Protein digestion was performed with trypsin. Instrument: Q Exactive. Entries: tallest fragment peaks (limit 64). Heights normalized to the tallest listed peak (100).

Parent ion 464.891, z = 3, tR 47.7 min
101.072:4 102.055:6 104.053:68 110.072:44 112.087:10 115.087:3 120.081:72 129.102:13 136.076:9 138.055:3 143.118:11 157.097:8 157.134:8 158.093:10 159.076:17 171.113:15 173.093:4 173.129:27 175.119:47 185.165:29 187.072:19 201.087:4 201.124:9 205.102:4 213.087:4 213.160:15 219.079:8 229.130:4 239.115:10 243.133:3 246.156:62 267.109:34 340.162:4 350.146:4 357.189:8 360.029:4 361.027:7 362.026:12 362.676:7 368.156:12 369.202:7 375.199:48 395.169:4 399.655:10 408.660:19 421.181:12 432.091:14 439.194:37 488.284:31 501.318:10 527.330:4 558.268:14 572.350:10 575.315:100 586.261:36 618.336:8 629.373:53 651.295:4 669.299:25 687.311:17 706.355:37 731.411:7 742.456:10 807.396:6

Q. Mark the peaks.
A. y1 +R at 175.12, y2 +A at 246.16, y3 +E at 375.20, y4 +I at 488.28, y5 +S at 575.32, y6 +M at 706.36, y7 +T at 807.40, b2 +HE at 267.11, b3 +T at 368.16, b4 +A at 439.19, b5 +F at 586.26, b6 +T at 687.31, y1-NH3 at 158.09, y2-NH3 at 229.13, y3-H2O at 357.19, b3-H2O at 350.15, b4-H2O at 421.18, b6-H2O at 669.30, a2 at 239.12, a3 at 340.16, a5 at 558.27, int. TA at 173.09, int. SI-CO at 173.13, int. EA at 201.09, int. SI at 201.12, int. MS at 219.08, int. IE at 243.13, imm E at 102.06, imm M at 104.05, imm H at 110.07, imm R-NH3 at 112.09, imm F at 120.08

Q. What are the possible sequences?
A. HETAFTMSIEAR
P(correct): 0.99